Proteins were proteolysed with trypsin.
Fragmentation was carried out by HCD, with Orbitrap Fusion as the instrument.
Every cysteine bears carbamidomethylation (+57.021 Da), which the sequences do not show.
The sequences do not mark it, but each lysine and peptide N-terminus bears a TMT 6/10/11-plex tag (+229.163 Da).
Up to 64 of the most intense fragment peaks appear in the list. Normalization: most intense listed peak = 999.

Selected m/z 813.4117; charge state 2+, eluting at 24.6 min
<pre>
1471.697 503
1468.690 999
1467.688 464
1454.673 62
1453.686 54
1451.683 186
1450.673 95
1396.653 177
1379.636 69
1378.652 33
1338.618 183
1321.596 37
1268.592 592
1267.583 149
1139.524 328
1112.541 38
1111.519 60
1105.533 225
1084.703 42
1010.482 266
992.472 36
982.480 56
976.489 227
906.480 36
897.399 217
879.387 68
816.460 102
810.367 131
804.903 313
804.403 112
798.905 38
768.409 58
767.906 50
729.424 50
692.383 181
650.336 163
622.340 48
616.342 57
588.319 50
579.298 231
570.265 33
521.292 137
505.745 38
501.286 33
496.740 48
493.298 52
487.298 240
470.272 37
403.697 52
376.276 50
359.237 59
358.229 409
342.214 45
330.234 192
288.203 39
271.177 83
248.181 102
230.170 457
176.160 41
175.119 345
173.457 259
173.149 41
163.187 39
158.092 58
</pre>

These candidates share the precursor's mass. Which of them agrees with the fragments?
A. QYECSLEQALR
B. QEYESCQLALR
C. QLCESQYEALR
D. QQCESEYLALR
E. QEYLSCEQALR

Result: A, QYECSLEQALR.

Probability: 99%
Matched peaks: 158.092 y1-17 | 175.119 y1 | 230.170 whole tag | 271.177 y2-17 | 288.203 y2 | 330.234 a1 | 342.214 y3-17 | 358.229 b1 | 359.237 y3 | 470.272 y4-17 | 487.298 y4 | 493.298 a2 | 521.292 b2 | 616.342 y5 | 622.340 a3 | 650.336 b3 | 729.424 y6 | 804.403 prec-18^2+ | 804.903 prec-17^2+ | 810.367 b4 | 816.460 y7 | 879.387 b5-18 | 897.399 b5 | 976.489 y8 | 992.472 b6-18 | 1010.482 b6 | 1105.533 y9 | 1139.524 b7 | 1267.583 b8 | 1268.592 y10 | 1321.596 b9-17 | 1338.618 b9